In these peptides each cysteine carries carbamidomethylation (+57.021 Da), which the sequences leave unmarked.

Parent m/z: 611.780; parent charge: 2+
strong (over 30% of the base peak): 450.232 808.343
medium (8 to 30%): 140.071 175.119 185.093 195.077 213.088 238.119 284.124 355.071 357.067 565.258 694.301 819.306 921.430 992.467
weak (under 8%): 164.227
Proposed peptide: ETAINEDSSTR 0.99
From protein: Thymus-specific serine protease (KK1_041923, A0A151R2X8); Organism: Cajanus cajan; Order taken from the database: E1-T2, S8-T10
Identified fragments: 175.12 = y1 | 450.23 = y4 | 565.26 = y5 | 694.30 = y6 | 808.34 = y7 | 921.43 = y8 | 992.47 = y9 | 213.09 = b2-H2O | 284.12 = b3-H2O

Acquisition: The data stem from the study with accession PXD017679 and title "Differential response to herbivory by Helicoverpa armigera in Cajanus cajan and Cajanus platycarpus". The sample was taken from Cajanus cajan. Leaf protein extraction, FASP digestion with trypsin, C18 stage-tip cleanup, LC-MS/MS on Q Exactive HF. Recorded for this sample: material: leaf. The protease here was trypsin. The mass spectrometer was Q Exactive HF.